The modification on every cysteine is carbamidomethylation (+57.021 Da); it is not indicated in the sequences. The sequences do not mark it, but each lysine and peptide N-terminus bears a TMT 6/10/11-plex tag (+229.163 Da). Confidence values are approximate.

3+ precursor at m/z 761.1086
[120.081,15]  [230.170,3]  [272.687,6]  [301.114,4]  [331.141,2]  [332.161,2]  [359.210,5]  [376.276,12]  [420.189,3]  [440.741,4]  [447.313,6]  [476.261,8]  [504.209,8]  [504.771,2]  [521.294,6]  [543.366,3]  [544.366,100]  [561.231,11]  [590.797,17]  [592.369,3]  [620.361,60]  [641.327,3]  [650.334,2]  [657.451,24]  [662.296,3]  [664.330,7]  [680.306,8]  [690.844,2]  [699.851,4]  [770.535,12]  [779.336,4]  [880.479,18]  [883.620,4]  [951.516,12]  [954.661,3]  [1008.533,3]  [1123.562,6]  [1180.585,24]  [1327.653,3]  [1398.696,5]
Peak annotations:
- y1, 376.28
- y2, 447.31
- y3, 544.37
- y3++, 272.69
- y4, 657.45
- y5, 770.54
- y6, 883.62
- y7, 954.66
- b3, 521.29
- b4, 620.36
- b6, 880.48
- b7, 951.52
- b8, 1008.53
- b9, 1123.56
- b10, 1180.59
- b11, 1327.65
- b12, 1398.70
- a4, 592.37
- AGDG internal, 301.11
- PYA internal, 332.16
- PYAGD internal, 504.21
- PYAGDG internal, 561.23
- immonium F, 120.08
- tag ion, 230.17
Potential peptides: {"SGFVPYAGDGFALLLPAK": "firm, 99%"}
Mods: only the fixed ones
Formula: C104[13C]8H171N21[15N]2O27
Explained intensity: 82%
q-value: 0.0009
Protein's organism: Chlamydomonas reinhardtii
Order taken from the database: S1-F3, P5-Y6

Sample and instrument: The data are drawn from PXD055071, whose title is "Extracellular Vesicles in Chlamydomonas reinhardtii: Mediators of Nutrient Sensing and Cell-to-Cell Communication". Biological source: Chlamydomonas reinhardtii. Recorded for this sample: material: extracellular vesicles from culture medium. Proteolytic enzyme: trypsin. Fragmentation by HCD; spectra measured on Orbitrap Fusion.